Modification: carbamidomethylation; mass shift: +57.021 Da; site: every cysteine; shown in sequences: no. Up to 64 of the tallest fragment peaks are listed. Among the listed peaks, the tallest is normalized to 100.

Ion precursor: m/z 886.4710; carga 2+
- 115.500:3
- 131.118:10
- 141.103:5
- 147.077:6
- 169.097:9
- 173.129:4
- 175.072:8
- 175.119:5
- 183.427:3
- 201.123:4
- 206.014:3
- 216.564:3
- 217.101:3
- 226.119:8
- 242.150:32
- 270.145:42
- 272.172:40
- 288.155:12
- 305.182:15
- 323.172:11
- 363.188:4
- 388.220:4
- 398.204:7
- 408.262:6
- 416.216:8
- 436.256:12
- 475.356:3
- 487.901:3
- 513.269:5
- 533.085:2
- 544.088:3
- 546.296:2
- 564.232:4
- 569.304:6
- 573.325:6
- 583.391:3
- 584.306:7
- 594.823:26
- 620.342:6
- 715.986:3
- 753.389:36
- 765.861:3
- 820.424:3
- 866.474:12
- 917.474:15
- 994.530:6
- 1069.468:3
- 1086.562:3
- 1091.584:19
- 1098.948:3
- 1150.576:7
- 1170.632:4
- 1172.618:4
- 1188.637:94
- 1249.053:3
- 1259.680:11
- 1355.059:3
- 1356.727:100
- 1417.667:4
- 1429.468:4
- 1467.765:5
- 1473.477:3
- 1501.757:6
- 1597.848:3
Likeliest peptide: SSLQPAPPQLPSPAEPR
Estimated confidence: secure
Modified residues: none
Formula: C78H126N22O25
Bond coverage: 12 of 16
Source protein: Microtubule-associated protein 1A (MAP1A, P78559)
Organism: Homo sapiens
Observed mass: 1770.927 Da
Residues the ladder does not order: P11-S12, P13-E15
Identified fragments:
mz,ion
175.119,y1
272.172,y2
569.304,y5
753.389,y7
866.474,y8
994.530,y9
1091.584,y10
546.296,y10²⁺
1188.637,y11
594.823,y11²⁺
1259.680,y12
1356.727,y13
175.072,b2
288.155,b3
416.216,b4
513.269,b5
584.306,b6
1170.632,y11-H2O
1467.765,y14-NH3
270.145,b3-H2O
398.204,b4-H2O
147.077,a2
388.220,a4
141.103,internal PA-CO
169.097,internal PA
173.129,internal SL-CO
201.123,internal SL
226.119,internal QP
242.150,internal LQ
323.172,internal PPQ
436.256,internal PPQL
620.342,internal PPQLPS

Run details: Sample: Homo sapiens. Recorded for this sample: clinical group: histologically normal; time: adult; material: frontal cortex; extract: SDS-PAGE gel protein fractionation; method: gel fractionation, LTQ Orbitrap Elite; fraction: 02. The spectra were recorded with HCD fragmentation.